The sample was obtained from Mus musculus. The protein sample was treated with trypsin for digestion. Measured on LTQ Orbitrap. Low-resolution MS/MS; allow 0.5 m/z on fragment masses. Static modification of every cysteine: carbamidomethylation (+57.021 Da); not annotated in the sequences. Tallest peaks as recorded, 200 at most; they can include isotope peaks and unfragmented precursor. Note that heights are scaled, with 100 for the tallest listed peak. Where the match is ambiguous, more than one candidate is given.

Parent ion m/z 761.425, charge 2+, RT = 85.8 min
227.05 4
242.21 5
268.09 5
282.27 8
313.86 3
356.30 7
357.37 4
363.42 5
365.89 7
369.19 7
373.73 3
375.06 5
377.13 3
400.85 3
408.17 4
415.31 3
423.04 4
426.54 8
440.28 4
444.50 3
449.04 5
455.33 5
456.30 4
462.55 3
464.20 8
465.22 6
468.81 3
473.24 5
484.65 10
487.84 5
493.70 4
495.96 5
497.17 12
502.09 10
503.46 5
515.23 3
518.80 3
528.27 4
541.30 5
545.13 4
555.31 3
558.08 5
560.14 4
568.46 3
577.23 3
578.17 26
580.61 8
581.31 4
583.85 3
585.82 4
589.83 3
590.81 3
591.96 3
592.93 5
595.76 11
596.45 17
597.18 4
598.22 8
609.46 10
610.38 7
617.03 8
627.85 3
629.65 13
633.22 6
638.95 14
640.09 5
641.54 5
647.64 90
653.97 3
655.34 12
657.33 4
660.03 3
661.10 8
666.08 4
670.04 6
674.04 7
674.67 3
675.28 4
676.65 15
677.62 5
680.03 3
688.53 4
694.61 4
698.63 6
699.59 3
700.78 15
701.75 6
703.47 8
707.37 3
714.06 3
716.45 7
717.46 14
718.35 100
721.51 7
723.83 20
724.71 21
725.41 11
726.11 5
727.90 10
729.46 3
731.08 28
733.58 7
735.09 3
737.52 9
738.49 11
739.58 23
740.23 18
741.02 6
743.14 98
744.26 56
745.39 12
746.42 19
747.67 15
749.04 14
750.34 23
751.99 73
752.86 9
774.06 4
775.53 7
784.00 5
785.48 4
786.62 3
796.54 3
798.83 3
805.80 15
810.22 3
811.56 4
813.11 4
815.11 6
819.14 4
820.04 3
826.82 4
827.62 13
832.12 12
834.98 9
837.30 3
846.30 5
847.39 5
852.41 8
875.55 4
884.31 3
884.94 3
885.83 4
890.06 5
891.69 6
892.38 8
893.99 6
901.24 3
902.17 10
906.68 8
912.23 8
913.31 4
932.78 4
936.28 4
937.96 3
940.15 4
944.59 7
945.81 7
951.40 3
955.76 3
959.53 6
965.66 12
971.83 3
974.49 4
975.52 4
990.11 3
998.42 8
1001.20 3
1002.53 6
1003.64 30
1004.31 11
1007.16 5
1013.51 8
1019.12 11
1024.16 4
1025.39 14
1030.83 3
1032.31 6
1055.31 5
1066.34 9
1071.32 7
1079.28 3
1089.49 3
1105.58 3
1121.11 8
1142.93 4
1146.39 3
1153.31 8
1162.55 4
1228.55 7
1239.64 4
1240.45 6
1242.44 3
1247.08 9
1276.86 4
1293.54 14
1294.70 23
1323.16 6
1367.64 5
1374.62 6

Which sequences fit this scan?
NIPMTLELLQSTR[Label:13C(6)] (secure, 99%)

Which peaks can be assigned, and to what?
y2 282.27; y3 369.19; y4 497.17; y11 2+ 647.64; parent-H2O 2+ 751.99; y7 852.41; y8 965.66; b9 1025.39; y11 1294.70

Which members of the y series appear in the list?
y2, y3, y4, y7, y8 and y11.